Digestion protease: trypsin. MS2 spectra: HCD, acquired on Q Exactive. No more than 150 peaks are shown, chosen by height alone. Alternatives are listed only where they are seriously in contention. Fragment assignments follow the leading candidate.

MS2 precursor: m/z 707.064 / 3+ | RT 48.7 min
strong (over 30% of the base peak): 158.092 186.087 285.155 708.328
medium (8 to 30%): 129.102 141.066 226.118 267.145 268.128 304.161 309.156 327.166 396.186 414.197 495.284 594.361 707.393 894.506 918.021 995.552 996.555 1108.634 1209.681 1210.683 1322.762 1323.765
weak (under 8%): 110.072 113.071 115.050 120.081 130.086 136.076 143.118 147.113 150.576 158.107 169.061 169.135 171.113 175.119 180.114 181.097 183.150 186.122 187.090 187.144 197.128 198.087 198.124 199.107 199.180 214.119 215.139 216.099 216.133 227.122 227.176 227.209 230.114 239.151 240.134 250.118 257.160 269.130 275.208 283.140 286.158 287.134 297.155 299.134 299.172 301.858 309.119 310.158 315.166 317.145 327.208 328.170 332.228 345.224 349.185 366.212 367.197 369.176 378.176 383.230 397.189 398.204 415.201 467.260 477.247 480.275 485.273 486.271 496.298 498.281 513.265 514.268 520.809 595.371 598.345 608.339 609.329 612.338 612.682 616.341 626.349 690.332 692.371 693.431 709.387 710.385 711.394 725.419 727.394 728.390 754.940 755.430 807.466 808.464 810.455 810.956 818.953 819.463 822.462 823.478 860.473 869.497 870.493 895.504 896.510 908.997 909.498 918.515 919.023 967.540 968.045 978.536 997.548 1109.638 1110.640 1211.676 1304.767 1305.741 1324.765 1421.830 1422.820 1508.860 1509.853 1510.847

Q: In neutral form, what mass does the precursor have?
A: M = (m/z − 1.00728) × 3 = 2118.170 Da.

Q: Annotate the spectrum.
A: 186.087 b2, 285.155 b3, 158.092 a2, 1322.762 y12, 995.552 y9, 1209.681 y11, 327.166 int(PTQ), 1323.765 y12 13C, 268.128 b3-NH3, 309.156 int(PTQ-H2O), 1210.683 y11 13C, 414.197 int(PTQS), 1108.634 y10, 495.284 y4, 996.555 y9 13C, 918.021 y17²⁺, 129.102 y1-H2O, 894.506 y8, 594.361 y5, 267.145 b3-H2O, 918.515 y17²⁺ 13C, 332.228 y3, 513.265 int(PTQSV), 626.349 int(PTQSVL), 1109.638 y10 13C, 1508.860 y14, 286.158 b3 13C, 199.107 int(PT), 349.185 int(YGK), 807.466 y7, 186.122 int(GK), 1421.830 y13, 895.504 y8 13C, 171.113 int(AV), 147.113 y1, 1324.765 y12 13C2, 257.160 a3, 1509.853 y14 13C, 187.090 b2 13C, 919.023 y17²⁺ 13C2, 181.097 int(PT-H2O), 136.076 imm. Y, 810.455 y15-NH3²⁺, 693.431 y6, 297.155 int(QSV-H2O), 230.114 int(TQ), 808.464 y7 13C, 269.130 b3-NH3 13C, 187.144 int(LT-CO), 315.166 int(QSV), 514.268 int(PTQSV) 13C, 158.107 y3-NH3²⁺, 818.953 y15²⁺, 130.086 y1-NH3, 909.498 y17-NH3²⁺, 215.139 int(LT), 299.134 int(TQS-H2O), 967.540 y18²⁺, 869.497 y16²⁺, 275.208 y2, 1110.640 y10 13C2, 498.281 y9²⁺, 860.473 y16-H2O²⁺, 1305.741 y12-NH3, 169.061 b2-NH3, 968.045 y18²⁺ 13C, 415.201 int(PTQS) 13C, 896.510 y8 13C2, 216.099 int(QS), 197.128 int(VP), 328.170 int(PTQ) 13C, 810.956 y15-NH3²⁺ 13C, 1304.767 y12-H2O, 169.135 int(VP-CO), 908.997 y17-H2O²⁺, 198.087 int(QS-H2O), 214.119 int(NV), 978.536 y9-NH3, 310.158 int(PTQ-H2O) 13C, 1510.847 y14 13C2, 317.145 int(TQS), 754.940 y14²⁺, 143.118 int(AV-CO)

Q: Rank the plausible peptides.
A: NAVPTQSVLTITSNVVYGKK
Probability correct: 99%

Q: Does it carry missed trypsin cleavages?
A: 1; cleavage was missed after K19.

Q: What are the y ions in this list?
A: y1, y2, y3, y4, y5, y6, y7, y8, y9, y10, y11, y12, y13, y14, y15, y16, y17 and y18.

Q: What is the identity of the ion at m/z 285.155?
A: Ion b3 is the peak at m/z 285.155: the first 3 residues (NAV), charge 1+.